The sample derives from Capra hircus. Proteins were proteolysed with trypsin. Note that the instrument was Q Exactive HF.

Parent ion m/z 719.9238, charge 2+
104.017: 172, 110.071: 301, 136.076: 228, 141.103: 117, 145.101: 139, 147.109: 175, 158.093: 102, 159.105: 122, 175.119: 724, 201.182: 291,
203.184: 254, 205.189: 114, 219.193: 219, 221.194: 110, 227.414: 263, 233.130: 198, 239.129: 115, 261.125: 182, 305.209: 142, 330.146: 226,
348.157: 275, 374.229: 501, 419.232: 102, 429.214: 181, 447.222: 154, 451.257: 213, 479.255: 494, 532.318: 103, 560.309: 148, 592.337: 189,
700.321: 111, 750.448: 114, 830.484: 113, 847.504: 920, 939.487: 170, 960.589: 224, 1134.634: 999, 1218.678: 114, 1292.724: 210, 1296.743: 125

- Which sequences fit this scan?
  [iTRAQ8plex]-C[Propionamide]IPYSVLLR, probability 90%

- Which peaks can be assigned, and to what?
  y(7) (847.50); y(1) (175.12); b(1) (479.26); int(PYS) (348.16); immonium Y (136.08); int(PYS-H2O) (330.15); y(8) (960.59); a(1) (451.26); b(2) (592.34); b(5) (939.49); int(PYSV) (447.22); int(PYSVL) (560.31); cleaved tag (305.21); y(6) (750.45); y(7)-NH3 (830.48); y(1)-NH3 (158.09)